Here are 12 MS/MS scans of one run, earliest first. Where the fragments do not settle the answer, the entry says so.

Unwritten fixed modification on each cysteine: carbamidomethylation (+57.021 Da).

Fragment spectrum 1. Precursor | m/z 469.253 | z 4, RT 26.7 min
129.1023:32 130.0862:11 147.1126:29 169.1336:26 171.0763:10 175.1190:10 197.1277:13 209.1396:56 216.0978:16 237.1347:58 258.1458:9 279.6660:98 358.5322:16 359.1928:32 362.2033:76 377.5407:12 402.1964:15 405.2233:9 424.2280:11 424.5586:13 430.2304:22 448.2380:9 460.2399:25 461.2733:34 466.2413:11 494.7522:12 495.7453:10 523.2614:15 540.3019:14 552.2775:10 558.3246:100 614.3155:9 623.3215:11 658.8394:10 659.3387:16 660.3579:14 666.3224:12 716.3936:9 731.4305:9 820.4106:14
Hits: {"HVSVENHK(gg)ISAPVSQK": "very strong, 99%"}
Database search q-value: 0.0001
Annotation: 129.1023 = y1-H2O | 130.0862 = y1-NH3 | 147.1126 = y1 | 169.1336 = internal PV-CO | 197.1277 = internal PV | 209.1396 = a2 | 216.0978 = internal SQ | 237.1347 = b2 | 258.1458 = y2-NH3 | 279.6660 = y5++ | 362.2033 = y3 | 402.1964 = b7++ | 405.2233 = b4-H2O | 461.2733 = y4 | 523.2614 = b8++ | 552.2775 = b5 | 558.3246 = y5 | 614.3155 = b10-H2O++ | 623.3215 = b10++ | 658.8394 = b11++ | 659.3387 = b11++ iso1 | 666.3224 = b6 | 716.3936 = y7

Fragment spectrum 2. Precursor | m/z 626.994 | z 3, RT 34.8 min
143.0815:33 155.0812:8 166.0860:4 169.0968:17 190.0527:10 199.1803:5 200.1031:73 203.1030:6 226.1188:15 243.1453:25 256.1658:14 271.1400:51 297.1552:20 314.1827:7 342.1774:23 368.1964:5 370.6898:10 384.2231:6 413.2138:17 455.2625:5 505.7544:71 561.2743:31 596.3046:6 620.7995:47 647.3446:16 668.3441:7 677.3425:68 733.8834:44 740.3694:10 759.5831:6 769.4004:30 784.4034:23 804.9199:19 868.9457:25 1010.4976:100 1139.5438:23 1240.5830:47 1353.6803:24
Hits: {"AAGAAAIITEPEHTK(gg)ER": "very strong, 99%"}
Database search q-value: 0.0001
Annotation: 143.0815 = b2 | 200.1031 = b3 | 243.1453 = a4 | 256.1658 = internal AAI | 271.1400 = b4 | 314.1827 = a5 | 342.1774 = b5 | 413.2138 = b6 | 505.7544 = y7++ | 561.2743 = y8-H2O++ | 620.7995 = y9++ | 647.3446 = y4 | 677.3425 = y10++ | 733.8834 = y11++ | 769.4004 = y12++ | 784.4034 = y5 | 804.9199 = y13++ | 868.9457 = y15++ | 1010.4976 = y7 | 1139.5438 = y8 | 1240.5830 = y9 | 1353.6803 = y10

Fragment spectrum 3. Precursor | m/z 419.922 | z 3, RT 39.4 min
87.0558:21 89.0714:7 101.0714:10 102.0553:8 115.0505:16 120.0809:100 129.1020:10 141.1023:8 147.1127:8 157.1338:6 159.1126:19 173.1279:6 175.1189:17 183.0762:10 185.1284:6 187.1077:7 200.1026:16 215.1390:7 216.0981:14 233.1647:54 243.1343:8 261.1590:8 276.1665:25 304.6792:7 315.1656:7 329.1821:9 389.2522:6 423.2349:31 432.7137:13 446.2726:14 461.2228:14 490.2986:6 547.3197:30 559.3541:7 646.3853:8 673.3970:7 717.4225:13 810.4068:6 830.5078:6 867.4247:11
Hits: {"VSQLLAVTGK(gg)K": "very strong, 98%"}
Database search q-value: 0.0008
Annotation: 101.0714 = immonium Q | 129.1020 = y1-H2O | 147.1127 = y1 | 159.1126 = a2 | 187.1077 = b2 | 315.1656 = b3 | 329.1821 = internal SQL | 389.2522 = y2 | 446.2726 = y3 | 547.3197 = y4 | 646.3853 = y5 | 717.4225 = y6 | 830.5078 = y7

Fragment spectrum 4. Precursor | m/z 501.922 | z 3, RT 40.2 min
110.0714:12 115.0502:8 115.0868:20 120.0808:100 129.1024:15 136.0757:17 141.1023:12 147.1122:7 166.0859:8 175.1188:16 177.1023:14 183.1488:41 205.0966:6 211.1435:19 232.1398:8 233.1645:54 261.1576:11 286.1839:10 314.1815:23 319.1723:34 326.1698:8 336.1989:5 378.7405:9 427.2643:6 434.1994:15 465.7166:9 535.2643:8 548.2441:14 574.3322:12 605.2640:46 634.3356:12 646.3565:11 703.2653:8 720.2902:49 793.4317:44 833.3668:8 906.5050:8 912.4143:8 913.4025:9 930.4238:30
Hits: {"FLK(gg)APLDGNDSGR": "very strong, 99%"}
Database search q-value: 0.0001
Annotation: 120.0808 = immonium F | 175.1188 = y1 | 183.1488 = internal PL-CO | 211.1435 = internal PL | 232.1398 = y2 | 233.1645 = a2 | 261.1576 = b2 | 314.1815 = internal K(gg)A | 319.1723 = y3 | 326.1698 = internal PLD | 336.1989 = b5++ | 427.2643 = internal LK(gg)A | 434.1994 = y4 | 465.7166 = y9++ | 548.2441 = y5 | 574.3322 = b4 | 605.2640 = y6 | 703.2653 = y7-NH3 | 720.2902 = y7 | 833.3668 = y8 | 912.4143 = y9-H2O | 913.4025 = y9-NH3 | 930.4238 = y9

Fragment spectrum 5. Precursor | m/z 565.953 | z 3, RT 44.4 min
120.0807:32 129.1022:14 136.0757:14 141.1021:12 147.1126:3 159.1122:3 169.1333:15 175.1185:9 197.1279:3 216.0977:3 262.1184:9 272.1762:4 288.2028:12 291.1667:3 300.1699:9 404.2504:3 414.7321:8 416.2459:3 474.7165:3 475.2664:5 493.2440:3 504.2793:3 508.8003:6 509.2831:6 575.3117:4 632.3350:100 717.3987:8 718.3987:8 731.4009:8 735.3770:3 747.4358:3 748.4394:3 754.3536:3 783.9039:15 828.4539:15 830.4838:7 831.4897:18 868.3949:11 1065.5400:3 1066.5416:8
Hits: {"FNSK(gg)YNPVGASELR": "very strong, 99%"}
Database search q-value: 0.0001
Annotation: 120.0807 = immonium F | 136.0757 = immonium Y | 169.1333 = internal PV-CO | 175.1185 = y1 | 197.1279 = internal PV | 216.0977 = internal GAS | 262.1184 = b2 | 288.2028 = y2 | 414.7321 = y8++ | 474.7165 = b7-NH3++ | 504.2793 = y4 | 575.3117 = y5 | 632.3350 = y6 | 731.4009 = y7 | 754.3536 = b5 | 828.4539 = y8 | 868.3949 = b6

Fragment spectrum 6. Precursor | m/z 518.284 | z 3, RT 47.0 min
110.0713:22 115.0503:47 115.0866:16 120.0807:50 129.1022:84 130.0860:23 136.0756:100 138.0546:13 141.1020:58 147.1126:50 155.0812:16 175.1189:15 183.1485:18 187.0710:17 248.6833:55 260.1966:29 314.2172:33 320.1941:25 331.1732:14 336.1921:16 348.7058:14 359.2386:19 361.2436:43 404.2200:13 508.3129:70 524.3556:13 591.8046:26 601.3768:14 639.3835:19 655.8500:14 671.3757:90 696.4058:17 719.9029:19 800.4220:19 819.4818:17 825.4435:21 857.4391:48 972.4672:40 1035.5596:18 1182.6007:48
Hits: {"K(gg)KPLDGEYFTLK": "strong, 85%", "KK(gg)PLDGEYFTLK": "very weak, 15%"}
Annotation (top candidate): 120.0807 = immonium F | 129.1022 = y1-H2O | 130.0860 = y1-NH3 | 136.0756 = immonium Y | 147.1126 = y1 | 187.0710 = internal GE | 260.1966 = y2 | 336.1921 = y5++ | 348.7058 = b5++ | 361.2436 = y3 | 508.3129 = y4 | 591.8046 = y10++ | 655.8500 = y11++ | 671.3757 = y5 | 696.4058 = b5 | 800.4220 = y6 | 857.4391 = y7 | 972.4672 = y8 | 1182.6007 = y10

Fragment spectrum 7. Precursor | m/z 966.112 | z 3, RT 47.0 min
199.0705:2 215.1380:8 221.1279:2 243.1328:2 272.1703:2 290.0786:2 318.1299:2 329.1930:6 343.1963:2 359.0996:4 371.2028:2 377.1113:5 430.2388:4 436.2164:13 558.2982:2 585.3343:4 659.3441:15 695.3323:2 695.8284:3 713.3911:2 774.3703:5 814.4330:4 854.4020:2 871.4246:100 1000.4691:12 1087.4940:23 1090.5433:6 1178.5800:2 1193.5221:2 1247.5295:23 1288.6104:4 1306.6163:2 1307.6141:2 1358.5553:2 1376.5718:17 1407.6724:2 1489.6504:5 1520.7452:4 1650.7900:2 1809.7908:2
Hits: {"TLQK(gg)QTFESETLECSEPDTQTGPR": "very strong, 99%"}
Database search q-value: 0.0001
Annotation: 215.1380 = b2 | 243.1328 = internal LE | 272.1703 = y2 | 290.0786 = internal EC | 318.1299 = internal SET | 329.1930 = y3 | 343.1963 = b3 | 359.0996 = internal ECS-H2O | 371.2028 = internal QK(gg) | 377.1113 = internal ECS | 430.2388 = y4 | 436.2164 = y8++ | 558.2982 = y5 | 585.3343 = b4 | 659.3441 = y6 | 695.3323 = b11-H2O++ | 695.8284 = b11-NH3++ | 713.3911 = b5 | 774.3703 = y7 | 814.4330 = b6 | 854.4020 = y8-NH3 | 871.4246 = y8 | 1000.4691 = y9 | 1087.4940 = y10 | 1090.5433 = b8 | 1247.5295 = y11 | 1288.6104 = b10-H2O | 1306.6163 = b10 | 1307.6141 = b10 iso1 | 1358.5553 = y12-H2O | 1376.5718 = y12 | 1407.6724 = b11 | 1489.6504 = y13 | 1520.7452 = b12

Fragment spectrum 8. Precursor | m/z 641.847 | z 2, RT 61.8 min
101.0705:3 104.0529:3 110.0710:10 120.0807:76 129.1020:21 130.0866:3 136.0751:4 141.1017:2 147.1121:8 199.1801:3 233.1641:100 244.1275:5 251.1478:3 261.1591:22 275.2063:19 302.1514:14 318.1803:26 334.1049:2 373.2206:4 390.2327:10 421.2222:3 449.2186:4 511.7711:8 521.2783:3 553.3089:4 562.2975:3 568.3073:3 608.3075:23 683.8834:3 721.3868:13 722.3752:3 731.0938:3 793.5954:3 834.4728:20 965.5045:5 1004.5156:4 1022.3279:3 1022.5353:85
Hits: {"FLYK(gg)GEGLNK": "moderate, 70%"}
Annotation: 120.0807 = immonium F | 129.1020 = y1-H2O | 130.0866 = y1-NH3 | 136.0751 = immonium Y | 147.1121 = y1 | 233.1641 = a2 | 244.1275 = y2-NH3 | 261.1591 = b2 | 421.2222 = y7-H2O++ | 511.7711 = b8++ | 568.3073 = y9++ | 1004.5156 = b8-H2O | 1022.5353 = b8

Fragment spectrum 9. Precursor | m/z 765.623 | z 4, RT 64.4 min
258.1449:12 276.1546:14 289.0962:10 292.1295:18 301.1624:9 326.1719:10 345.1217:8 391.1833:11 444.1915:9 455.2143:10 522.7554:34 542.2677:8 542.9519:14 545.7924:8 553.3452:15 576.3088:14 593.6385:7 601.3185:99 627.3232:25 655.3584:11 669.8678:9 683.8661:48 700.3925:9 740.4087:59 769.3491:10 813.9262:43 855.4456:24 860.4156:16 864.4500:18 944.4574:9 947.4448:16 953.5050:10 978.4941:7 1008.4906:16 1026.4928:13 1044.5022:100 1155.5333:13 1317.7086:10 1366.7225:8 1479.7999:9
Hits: {"YQIHLGLQHYLIM(ox)TCQPSCVPLDEK": "very strong, 99%"}
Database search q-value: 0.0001
Annotation: 258.1449 = y2-H2O | 276.1546 = y2 | 289.0962 = internal CQ | 292.1295 = b2 | 301.1624 = y5++ | 326.1719 = internal PLD | 345.1217 = internal PSC | 391.1833 = y3 | 444.1915 = internal PSCV | 455.2143 = internal PLDE | 522.7554 = y9++ | 542.2677 = b4 | 542.9519 = b13+++ | 545.7924 = b9++ | 601.3185 = y5 | 627.3232 = b10++ | 655.3584 = b5 | 683.8661 = b11++ | 700.3925 = y6 | 740.4087 = b12++ | 813.9262 = b13++ | 855.4456 = b14-H2O++ | 860.4156 = y7 | 864.4500 = b14++ | 944.4574 = b15++ | 947.4448 = y8 | 1008.4906 = b16++ | 1026.4928 = y9-H2O | 1044.5022 = y9 | 1155.5333 = y10-NH3 | 1366.7225 = b11 | 1479.7999 = b12

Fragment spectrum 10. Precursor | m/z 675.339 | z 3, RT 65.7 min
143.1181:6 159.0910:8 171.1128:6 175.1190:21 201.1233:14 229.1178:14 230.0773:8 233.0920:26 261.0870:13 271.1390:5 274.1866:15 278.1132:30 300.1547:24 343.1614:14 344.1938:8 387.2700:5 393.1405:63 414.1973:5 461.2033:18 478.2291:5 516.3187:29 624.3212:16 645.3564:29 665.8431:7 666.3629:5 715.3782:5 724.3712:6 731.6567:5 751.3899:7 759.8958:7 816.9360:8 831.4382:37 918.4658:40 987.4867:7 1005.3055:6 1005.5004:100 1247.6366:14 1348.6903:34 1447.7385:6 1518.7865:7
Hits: {"YNDIAVTK(gg)SSWEELVR": "very strong, 99%"}
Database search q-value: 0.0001
Annotation: 143.1181 = internal AV-CO | 159.0910 = immonium W | 171.1128 = internal AV | 175.1190 = y1 | 201.1233 = internal VT | 229.1178 = internal DI | 230.0773 = internal ND | 261.0870 = b2-NH3 | 274.1866 = y2 | 278.1132 = b2 | 300.1547 = internal DIA | 343.1614 = internal NDI | 344.1938 = internal TK(gg) | 387.2700 = y3 | 393.1405 = b3 | 414.1973 = internal NDIA | 516.3187 = y4 | 624.3212 = y9++ | 645.3564 = y5 | 665.8431 = y10-H2O++ | 715.3782 = y11-H2O++ | 724.3712 = y11++ | 751.3899 = y12-NH3++ | 759.8958 = y12++ | 831.4382 = y6 | 918.4658 = y7 | 987.4867 = y8-H2O | 1005.5004 = y8 | 1247.6366 = y9 | 1348.6903 = y10 | 1447.7385 = y11 | 1518.7865 = y12

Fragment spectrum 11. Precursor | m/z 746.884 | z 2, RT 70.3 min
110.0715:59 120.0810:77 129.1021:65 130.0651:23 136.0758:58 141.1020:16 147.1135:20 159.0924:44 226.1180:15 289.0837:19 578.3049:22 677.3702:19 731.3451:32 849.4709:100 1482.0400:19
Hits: {"(ac)-MDLK(gg)TAVFNAAR": "strong, 90%"}
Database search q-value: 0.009
Annotation: 120.0810 = immonium F | 289.0837 = b2 | 578.3049 = y5 | 677.3702 = y6 | 849.4709 = y8

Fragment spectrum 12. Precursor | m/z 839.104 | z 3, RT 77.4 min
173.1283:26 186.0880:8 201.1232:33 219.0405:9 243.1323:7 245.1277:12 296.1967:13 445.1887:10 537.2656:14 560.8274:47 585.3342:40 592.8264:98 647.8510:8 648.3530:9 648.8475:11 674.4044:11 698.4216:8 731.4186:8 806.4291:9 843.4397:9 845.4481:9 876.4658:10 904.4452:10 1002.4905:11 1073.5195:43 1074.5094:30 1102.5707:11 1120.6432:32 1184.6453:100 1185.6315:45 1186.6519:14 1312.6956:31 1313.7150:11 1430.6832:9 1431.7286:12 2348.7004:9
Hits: {"LSLEDQAFWLQPK(gg)M(ox)LPELAR": "strong, 90%"}
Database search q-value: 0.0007
Annotation: 173.1283 = a2 | 201.1232 = b2 | 243.1323 = internal LE | 296.1967 = b3-H2O | 560.8274 = y9-CH4SO++ | 585.3342 = y5 | 592.8264 = y9++ | 647.8510 = y10-H2O++ | 648.3530 = y10-NH3++ | 698.4216 = y6 | 806.4291 = y12++ | 845.4481 = y7 | 904.4452 = b8 | 1120.6432 = y9-CH4SO | 1184.6453 = y9 | 1312.6956 = y10

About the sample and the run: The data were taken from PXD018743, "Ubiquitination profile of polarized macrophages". The analysed material came from Mus musculus. The sample: material: macrophages; treatment: vehicle (PBS); extract: K-ε-GG ubiquitin remnant peptide enrichment. The protease used was trypsin. Setup: Q Exactive, HCD.